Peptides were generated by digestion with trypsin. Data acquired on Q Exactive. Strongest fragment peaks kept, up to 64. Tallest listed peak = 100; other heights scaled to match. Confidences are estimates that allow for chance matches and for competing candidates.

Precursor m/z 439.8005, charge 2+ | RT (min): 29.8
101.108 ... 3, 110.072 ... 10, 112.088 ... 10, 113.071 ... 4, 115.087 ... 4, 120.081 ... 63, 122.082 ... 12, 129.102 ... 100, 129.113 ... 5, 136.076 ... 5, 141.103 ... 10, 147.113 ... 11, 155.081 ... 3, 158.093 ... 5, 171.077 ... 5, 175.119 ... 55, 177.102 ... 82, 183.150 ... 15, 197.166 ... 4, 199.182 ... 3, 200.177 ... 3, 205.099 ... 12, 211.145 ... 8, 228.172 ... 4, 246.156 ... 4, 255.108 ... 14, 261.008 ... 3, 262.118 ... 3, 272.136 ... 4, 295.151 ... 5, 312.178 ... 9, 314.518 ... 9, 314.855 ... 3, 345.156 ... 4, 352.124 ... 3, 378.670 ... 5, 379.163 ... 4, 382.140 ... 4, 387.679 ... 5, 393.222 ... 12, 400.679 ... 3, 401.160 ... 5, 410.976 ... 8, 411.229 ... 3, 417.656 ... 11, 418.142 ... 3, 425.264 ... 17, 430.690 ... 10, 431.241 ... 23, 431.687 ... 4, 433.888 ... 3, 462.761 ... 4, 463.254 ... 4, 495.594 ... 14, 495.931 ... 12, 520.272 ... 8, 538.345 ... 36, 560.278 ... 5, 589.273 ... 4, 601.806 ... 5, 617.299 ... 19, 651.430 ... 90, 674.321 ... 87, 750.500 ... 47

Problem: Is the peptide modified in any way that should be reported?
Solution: The answer is no.

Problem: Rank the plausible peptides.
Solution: KVIIIHR
Assignment confidence: 99%
Also possible: none close

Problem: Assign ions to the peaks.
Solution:
  651.430 y5
  175.119 y1
  750.500 y6
  538.345 y4
  425.264 y3
  112.088 immonium R-NH3
  110.072 immonium H
  312.178 y2
  211.145 b2-NH3
  295.151 y2-NH3
  129.113 immonium R
  158.093 y1-NH3
  228.172 b2
  200.177 a2
  101.108 a1